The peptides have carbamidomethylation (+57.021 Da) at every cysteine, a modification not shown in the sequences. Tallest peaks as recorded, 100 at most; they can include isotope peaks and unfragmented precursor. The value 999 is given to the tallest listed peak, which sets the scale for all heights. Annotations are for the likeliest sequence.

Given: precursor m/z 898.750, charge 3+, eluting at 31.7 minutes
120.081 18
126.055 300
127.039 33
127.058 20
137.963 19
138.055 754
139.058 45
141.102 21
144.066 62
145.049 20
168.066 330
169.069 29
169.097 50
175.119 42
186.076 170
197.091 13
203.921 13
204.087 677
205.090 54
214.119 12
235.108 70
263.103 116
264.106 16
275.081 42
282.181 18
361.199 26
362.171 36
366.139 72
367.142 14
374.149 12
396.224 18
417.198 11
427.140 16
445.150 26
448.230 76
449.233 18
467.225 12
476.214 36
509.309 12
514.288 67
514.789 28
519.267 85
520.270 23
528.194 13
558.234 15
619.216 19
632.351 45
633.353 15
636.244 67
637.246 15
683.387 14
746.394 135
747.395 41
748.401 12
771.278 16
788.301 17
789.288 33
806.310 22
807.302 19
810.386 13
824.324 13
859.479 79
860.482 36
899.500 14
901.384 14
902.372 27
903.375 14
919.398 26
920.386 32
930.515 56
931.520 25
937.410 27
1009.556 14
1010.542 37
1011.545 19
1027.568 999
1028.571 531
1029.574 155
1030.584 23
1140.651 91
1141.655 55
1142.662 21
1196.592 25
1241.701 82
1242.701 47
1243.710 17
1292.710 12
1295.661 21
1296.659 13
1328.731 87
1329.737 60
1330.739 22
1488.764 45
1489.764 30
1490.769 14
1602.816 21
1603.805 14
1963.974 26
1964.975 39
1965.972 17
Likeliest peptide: unassigned
Precursor neutral mass: 2693.228 Da

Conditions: The sample is from Homo sapiens. The sample: material: sputum. The digest was prepared with trypsin. Run on Q Exactive HF.